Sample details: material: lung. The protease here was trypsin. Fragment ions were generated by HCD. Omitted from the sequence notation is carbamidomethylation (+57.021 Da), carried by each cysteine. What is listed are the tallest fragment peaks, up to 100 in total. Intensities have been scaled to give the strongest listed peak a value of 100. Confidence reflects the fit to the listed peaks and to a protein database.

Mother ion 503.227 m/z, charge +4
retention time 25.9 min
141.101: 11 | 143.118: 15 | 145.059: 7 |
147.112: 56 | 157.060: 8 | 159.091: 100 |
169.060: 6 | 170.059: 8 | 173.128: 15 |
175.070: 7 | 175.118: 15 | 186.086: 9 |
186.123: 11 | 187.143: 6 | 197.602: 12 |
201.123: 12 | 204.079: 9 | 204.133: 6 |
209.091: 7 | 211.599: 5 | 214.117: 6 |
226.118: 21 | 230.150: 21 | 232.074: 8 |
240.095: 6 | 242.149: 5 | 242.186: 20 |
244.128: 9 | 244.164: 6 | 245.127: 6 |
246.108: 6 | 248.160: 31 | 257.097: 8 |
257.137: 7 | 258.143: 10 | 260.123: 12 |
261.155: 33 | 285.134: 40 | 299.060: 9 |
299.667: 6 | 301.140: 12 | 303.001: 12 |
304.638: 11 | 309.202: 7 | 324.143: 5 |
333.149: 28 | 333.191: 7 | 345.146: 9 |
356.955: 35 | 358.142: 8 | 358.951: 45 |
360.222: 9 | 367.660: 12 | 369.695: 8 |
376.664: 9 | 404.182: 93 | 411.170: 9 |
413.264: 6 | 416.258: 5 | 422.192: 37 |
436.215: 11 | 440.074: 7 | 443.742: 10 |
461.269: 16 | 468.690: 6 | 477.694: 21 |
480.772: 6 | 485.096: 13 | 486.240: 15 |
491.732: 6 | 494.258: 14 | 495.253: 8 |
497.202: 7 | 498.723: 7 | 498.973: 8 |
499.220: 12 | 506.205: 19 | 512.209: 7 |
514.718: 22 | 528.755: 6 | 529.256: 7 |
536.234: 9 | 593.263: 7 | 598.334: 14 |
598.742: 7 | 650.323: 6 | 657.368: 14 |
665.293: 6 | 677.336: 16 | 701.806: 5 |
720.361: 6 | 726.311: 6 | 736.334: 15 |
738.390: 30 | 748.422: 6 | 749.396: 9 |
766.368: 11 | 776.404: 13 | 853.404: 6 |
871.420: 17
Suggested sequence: HFHWGSSDGQGSEHTVNK
Probability correct: 0.99
Modifications: none
Cleavages seen: 14 of 17
Stretches of unproven order: H1-F2, S7-D8, S12-E13
Labelled peaks:
int. GS: 145.059
y1: 147.112
int. SS-H2O: 157.060
immonium W: 159.091
int. TV-CO: 173.128
int. SS: 175.070
int. GQ: 186.086
int. VN-CO: 186.123
int. TV: 201.123
b3^2: 211.599
int. VN: 214.117
y2-NH3: 244.128
a2: 257.137
y2: 261.155
b2: 285.134
y5^2: 299.667
b4^2: 304.638
b5-H2O^2: 324.143
b5^2: 333.149
y3: 360.222
b6-H2O^2: 367.660
b6^2: 376.664
b3-H2O: 404.182
b3: 422.192
y8^2: 436.215
y4: 461.269
b8-H2O^2: 468.690
b8^2: 477.694
y9-NH3^2: 491.732
b9-H2O^2: 497.202
parent-H2O^4: 498.723
parent-NH3^4: 498.973
parent-NH3^4 isotope: 499.220
b9^2: 506.205
y10^2: 528.755
y10^2 isotope: 529.256
y5: 598.334
b11^2: 598.742
b5: 665.293
y14^2: 701.806
y8-H2O: 853.404
y8: 871.420